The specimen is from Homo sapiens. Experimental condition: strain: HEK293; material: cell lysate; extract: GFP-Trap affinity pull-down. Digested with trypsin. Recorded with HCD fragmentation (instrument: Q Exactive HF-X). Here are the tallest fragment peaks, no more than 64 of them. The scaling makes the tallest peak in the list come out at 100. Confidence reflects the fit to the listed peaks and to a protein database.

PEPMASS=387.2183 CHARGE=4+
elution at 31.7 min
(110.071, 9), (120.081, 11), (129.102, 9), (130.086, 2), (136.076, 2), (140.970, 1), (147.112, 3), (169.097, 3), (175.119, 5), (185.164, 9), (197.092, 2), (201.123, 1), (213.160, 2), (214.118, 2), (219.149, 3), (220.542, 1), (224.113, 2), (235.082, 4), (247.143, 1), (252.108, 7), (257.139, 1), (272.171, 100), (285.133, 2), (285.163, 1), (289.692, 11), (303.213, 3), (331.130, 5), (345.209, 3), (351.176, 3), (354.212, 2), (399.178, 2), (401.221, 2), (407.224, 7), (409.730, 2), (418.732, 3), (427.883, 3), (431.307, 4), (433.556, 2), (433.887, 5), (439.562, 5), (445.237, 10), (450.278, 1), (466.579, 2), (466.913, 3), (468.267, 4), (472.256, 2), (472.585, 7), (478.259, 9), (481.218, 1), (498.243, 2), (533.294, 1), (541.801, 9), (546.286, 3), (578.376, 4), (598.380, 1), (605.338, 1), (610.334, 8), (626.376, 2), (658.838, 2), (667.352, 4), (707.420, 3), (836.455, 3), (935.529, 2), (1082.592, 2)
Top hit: LVNHFVEEFKRK
Confidence: 99%
Alternatives: none
Calculated monoisotopic mass: 1544.8463 Da; Mass error: -1.5 ppm; Backbone bonds with an ion: 11 of 11; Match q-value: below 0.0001; Protein match: Heat shock 70 kDa protein 1A (HSPA1A, P0DMV8); Protein positions: 237-248
Identified fragments: Imm-H at 110.071 | Imm-F at 120.081 | y1-18 at 129.102 | y1-17 at 130.086 | y1 at 147.112 | a2 at 185.164 | b2 at 213.160 | y4(2+) at 289.692 | y2 at 303.213 | y5-18(2+) at 345.209 | VNH internal at 351.176 | y5(2+) at 354.212 | NHF internal at 399.178 | y9(3+) at 407.224 | y6-18(2+) at 409.730 | y6(2+) at 418.732 | y3 at 431.307 | y10(3+) at 445.237 | y7(2+) at 468.267 | y11(3+) at 478.259 | VNHF internal at 498.243 | y8(2+) at 541.801 | y4 at 578.376 | y9(2+) at 610.334 | y10-17(2+) at 658.838 | y10(2+) at 667.352 | y5 at 707.420 | y6 at 836.455 | y7 at 935.529 | y8 at 1082.592